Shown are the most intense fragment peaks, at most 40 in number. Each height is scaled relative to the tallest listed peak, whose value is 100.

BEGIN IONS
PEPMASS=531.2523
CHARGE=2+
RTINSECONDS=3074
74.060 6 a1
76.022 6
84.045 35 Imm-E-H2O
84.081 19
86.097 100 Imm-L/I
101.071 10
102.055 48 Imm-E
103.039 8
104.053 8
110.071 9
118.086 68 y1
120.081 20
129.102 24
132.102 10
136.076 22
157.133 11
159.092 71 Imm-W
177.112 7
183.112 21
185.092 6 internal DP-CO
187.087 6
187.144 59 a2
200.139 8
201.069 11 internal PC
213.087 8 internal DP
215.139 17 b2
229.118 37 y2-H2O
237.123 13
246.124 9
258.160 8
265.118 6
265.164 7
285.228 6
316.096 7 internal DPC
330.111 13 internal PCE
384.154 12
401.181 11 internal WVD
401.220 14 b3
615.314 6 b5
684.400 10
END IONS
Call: TLWVDPCEV (0.99)
Mods: none
Elemental formula: C48H72N10O15S
Precursor error: +0.1 ppm
Intensity explained: 67%
Backbone bonds with an ion: 4 of 8
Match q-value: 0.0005
Protein's organism: Homo sapiens
Precursor neutral mass: 1060.490 Da
Order not fixed by the main ion series: T1-L2, V4-D5, P6-E8

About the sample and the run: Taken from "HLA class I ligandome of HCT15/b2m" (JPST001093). The biological material was derived from Homo sapiens. HLA class I complexes immunoprecipitated from cells with W6/32 antibody; bound peptides eluted and analysed by LC-MS/MS on a Q Exactive. The peptides were measured without protease digestion. The mass spectrometer was Q Exactive.